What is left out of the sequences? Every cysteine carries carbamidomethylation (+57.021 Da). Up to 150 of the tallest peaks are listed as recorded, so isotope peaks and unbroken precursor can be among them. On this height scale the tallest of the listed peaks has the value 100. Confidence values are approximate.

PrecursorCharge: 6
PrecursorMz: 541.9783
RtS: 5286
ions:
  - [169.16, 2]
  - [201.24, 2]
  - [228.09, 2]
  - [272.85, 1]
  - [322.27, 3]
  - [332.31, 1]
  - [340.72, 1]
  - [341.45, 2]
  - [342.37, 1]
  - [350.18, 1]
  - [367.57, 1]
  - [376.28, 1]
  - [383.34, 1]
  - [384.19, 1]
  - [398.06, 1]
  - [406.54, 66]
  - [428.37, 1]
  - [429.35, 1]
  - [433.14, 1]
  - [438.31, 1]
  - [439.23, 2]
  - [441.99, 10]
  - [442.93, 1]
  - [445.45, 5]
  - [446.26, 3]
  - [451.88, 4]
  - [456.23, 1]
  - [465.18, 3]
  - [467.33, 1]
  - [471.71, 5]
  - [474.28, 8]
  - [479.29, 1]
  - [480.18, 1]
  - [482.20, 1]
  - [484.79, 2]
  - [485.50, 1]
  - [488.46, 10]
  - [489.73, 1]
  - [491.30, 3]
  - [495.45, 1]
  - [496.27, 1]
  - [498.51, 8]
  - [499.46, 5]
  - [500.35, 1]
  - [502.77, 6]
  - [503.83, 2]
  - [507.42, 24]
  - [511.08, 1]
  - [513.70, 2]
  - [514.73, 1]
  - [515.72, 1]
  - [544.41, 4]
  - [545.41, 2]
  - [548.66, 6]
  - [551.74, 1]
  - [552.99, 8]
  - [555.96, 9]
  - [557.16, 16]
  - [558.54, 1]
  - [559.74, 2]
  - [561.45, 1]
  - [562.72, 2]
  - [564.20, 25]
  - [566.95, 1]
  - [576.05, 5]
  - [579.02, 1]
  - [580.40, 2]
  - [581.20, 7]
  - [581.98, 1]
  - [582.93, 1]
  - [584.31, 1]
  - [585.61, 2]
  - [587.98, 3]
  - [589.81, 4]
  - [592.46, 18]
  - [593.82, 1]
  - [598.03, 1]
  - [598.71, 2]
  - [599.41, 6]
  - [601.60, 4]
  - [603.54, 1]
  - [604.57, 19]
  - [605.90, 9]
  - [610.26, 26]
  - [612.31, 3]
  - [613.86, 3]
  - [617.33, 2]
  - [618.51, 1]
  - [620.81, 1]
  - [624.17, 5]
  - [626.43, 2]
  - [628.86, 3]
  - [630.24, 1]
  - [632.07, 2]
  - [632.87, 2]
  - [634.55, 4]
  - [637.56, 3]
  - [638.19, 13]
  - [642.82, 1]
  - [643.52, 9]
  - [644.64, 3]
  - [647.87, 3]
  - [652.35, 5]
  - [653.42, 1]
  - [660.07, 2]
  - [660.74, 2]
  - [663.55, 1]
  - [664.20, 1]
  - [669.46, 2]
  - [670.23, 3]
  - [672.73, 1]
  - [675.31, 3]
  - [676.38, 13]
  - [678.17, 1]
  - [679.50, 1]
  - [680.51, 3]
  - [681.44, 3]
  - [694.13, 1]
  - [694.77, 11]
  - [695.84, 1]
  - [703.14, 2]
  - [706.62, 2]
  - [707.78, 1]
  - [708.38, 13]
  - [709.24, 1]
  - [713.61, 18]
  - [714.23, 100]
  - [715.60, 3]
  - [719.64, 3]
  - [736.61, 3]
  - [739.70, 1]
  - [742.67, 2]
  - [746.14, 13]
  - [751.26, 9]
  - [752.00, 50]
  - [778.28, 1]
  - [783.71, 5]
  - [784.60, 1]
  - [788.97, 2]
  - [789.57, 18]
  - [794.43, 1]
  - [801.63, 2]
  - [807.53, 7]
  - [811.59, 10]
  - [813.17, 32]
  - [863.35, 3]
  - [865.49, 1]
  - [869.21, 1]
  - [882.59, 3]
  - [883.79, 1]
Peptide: DGDKTKWGGKGVLKAVGNVNNIIAPAVVKANL
Est. probability: 90%
Monoisotopic mass: 3245.8248 Da
Backbone bonds with an ion: 4 of 31
Organism: Schizosaccharomyces pombe
Observed mass: 3245.826 Da
Fragment matches: y5+ 544.41, y6+ +V 643.52, y8+ +PA 811.59, y8++ 406.54, y9+ +A 882.59, y9++ 441.99, b23+++ 789.57, b24+++ +A 813.17, y5+ isotope 545.41, y6+ isotope 644.64

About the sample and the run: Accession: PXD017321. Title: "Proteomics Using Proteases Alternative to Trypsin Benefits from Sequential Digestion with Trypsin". Source species: Schizosaccharomyces pombe OY26. The sample: strain: oy26; material: whole cell lysate; extract: in-gel digest with AspN. Cleaved with Asp-N. Precursors were fragmented using CID; instrument: LTQ Orbitrap Elite. Fragments were measured at unit resolution, so match them within 0.5 m/z.